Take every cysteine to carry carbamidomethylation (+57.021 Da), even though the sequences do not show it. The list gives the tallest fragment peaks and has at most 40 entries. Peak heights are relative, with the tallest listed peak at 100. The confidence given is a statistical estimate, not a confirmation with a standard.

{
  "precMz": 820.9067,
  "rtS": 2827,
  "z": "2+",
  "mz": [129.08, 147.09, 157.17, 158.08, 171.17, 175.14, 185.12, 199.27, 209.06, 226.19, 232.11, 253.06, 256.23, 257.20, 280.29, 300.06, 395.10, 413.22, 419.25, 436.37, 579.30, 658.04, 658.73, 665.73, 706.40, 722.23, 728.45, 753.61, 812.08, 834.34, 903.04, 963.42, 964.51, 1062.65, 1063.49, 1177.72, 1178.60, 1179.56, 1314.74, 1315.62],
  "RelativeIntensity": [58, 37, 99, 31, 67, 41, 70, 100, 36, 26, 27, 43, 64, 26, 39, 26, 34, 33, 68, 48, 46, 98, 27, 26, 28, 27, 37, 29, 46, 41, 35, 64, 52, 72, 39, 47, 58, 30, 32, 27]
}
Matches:
#1 AIAAHDVEQATDIMR (near certain)
Molecular formula: C68H113N21O24S; Theoretical neutral mass: 1639.7988 Da; Mass error: +0.0 ppm; Intensity explained: 48%; Bond coverage: 10 of 14; Stretches of unproven order: A1-I2, A10-D12, I13-M14
Ion assignments: 157.17 [a2], 175.14 [y1], 185.12 [b2], 256.23 [b3], 419.25 [y3], 579.30 [b6], 658.04 [y11^2], 706.40 [y6], 812.08 [precursor-18^2], 834.34 [y7], 963.42 [y8], 1062.65 [y9], 1063.49 [y9 13C], 1177.72 [y10], 1314.74 [y11], 1315.62 [y11 13C]

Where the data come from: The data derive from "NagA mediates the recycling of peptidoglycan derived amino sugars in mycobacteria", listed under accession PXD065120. Material from Mycolicibacterium smegmatis was analysed. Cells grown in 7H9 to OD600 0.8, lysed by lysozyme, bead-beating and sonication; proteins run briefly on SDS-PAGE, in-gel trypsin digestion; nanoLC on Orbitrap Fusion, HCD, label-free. Conditions of this sample: material: whole cells; medium: Middlebrook 7H9; time: mid-exponential phase (OD600 0.8); genotype: wild type. Proteins were cut into peptides with trypsin. Acquired on Orbitrap Fusion. Low-resolution MS/MS; allow 0.5 m/z on fragment masses.